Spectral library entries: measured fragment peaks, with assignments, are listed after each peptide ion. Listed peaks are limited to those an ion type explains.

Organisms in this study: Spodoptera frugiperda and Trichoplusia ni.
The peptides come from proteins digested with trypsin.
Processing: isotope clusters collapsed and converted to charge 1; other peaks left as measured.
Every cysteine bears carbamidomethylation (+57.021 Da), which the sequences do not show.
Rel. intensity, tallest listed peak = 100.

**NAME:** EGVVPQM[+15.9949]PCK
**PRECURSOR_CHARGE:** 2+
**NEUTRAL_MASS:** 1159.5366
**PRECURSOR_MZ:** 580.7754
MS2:
129.102=98 = y1-H2O
130.087=12 = y1-NH3
147.113=20 = y1
169.061=19 = b2-H2O
187.071=68 = b2
258.145=15 = a3
268.130=18 = b3-H2O
286.140=57 = b3
307.144=9 = y2
373.154=38 = internal-PQM[+15.9949]
404.196=52 = y3
487.233=20 = y4-CH4SO
551.232=15 = y4
712.345=97 = y6-CH4SO
776.342=100 = y6
811.414=12 = y7-CH4SO
875.413=9 = y7
Chance of being right: 99%

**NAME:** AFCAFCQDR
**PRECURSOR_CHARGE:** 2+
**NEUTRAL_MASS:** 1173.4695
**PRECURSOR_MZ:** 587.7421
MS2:
120.081=100 = immonium F
133.043=53 = immonium C(cam)
158.093=5 = y1-NH3
175.119=41 = y1
191.118=67 = a2
204.080=21 = internal-CA-CO
219.113=16 = b2
232.075=13 = internal-CA
289.097=5 = internal-CQ
290.146=6 = y2
308.107=7 = internal-FC
379.143=20 = b3
401.179=5 = y3-NH3
418.205=9 = y3
561.208=6 = y4-NH3
578.236=28 = y4
725.304=53 = y5
796.340=53 = y6
939.346=5 = y7-NH3
956.371=51 = y7
Chance of being right: 99%